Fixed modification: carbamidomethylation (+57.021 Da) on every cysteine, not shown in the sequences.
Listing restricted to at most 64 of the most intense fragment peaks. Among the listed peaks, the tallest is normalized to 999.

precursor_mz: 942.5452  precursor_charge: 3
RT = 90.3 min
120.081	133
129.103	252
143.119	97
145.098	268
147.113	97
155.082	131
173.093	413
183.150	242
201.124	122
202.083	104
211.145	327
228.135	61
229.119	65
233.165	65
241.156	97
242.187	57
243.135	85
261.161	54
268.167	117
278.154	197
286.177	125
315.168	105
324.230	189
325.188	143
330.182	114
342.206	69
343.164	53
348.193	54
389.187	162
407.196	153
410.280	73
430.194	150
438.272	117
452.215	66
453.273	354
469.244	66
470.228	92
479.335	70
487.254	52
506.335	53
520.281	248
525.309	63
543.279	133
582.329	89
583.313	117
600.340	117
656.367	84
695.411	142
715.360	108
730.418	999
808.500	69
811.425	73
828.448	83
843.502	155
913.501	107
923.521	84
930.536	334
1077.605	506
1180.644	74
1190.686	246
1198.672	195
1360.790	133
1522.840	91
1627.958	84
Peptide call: TAISNLDILKEPGIGIIFSLPIIEMK - very strong
Modified residues: none
Error: +4.0 ppm
Observed mass: 2824.614 Da
Peak labels: imm. F = 120.081, y1-H2O = 129.103, a2 = 145.098, y1 = 147.113, b2-H2O = 155.082, b2 = 173.093, internal LP-CO = 183.150, internal IS = 201.124, internal SN = 202.083, internal LP = 211.145, internal NL = 228.135, internal LD = 229.119, internal IF-CO = 233.165, internal LK = 242.187, internal IE = 243.135, internal IF = 261.161, b3-H2O = 268.167, y2 = 278.154, b3 = 286.177, internal ISN = 315.168, internal LPI = 324.230, internal PGIG = 325.188, internal IFS-H2O = 330.182, internal NLD = 343.164, internal IFS = 348.193, y3-H2O = 389.187, y3 = 407.196, internal SNLD = 430.194, internal PGIGI = 438.272, internal PIIE = 453.273, b5-H2O = 469.244, b5-NH3 = 470.228, b5 = 487.254, y4 = 520.281, b6-H2O = 582.329, b6-NH3 = 583.313, b6 = 600.340, b7 = 715.360, y6 = 730.418, b8-NH3 = 811.425, b8 = 828.448, y7 = 843.502, y8-NH3 = 913.501, b9-H2O = 923.521, y8 = 930.536, y9 = 1077.605, y10 = 1190.686, b11 = 1198.672, y12 = 1360.790, b15 = 1522.840, y15 = 1627.958

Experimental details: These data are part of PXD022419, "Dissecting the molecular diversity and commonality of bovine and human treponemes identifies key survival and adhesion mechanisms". Conditions of this sample: material: cell pellet. The protease here was trypsin. The data come from Q Exactive.